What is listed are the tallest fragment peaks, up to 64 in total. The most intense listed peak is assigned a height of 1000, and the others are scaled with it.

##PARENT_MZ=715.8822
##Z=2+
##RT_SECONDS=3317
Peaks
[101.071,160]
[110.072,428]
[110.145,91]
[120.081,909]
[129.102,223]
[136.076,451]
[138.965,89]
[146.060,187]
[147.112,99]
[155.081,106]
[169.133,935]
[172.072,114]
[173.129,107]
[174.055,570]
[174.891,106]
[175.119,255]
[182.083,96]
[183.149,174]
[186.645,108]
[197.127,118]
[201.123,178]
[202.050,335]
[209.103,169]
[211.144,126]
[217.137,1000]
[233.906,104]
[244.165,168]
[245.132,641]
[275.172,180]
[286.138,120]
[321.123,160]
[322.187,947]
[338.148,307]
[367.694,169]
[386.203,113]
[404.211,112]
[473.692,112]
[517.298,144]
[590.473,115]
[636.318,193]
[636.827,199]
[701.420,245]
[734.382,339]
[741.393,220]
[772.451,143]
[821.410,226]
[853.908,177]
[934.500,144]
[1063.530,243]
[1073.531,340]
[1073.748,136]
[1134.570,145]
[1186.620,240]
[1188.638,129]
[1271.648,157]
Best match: IMLGDEAALLEQK - 99%
Cleavages seen: 8 of 12; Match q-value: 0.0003; From protein: Nuclear pore complex protein Nup85 (Nup85, Q8R480); Location: 286-298; Species: Mus musculus; Precursor neutral mass: 1429.750 Da; Residues the ladder does not order: I1-M2, G4-E6, A8-L9
Peak assignments: [(217.14, "a2+"), (245.13, "b2+"), (1073.53, "y10+"), (701.42, "y6+"), (1186.62, "y11+"), (129.10, "y1-H2O+"), (275.17, "y2+"), (101.07, "immonium Q"), (517.30, "y4+"), (772.45, "y7+"), (286.14, "int LGD"), (386.20, "y3-H2O+"), (404.21, "y3+"), (147.11, "y1+")]

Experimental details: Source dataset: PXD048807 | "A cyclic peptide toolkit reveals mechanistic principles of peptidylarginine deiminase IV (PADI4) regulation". The sample under study is from Mus musculus. Sample details: strain: E14 mouse embryonic stem cells; material: cell lysate; genotype: stable expression of human PADI4; extract: cyclic peptide pull-down. Digestion was done with trypsin. Fragmentation was carried out by HCD, with Q Exactive as the instrument.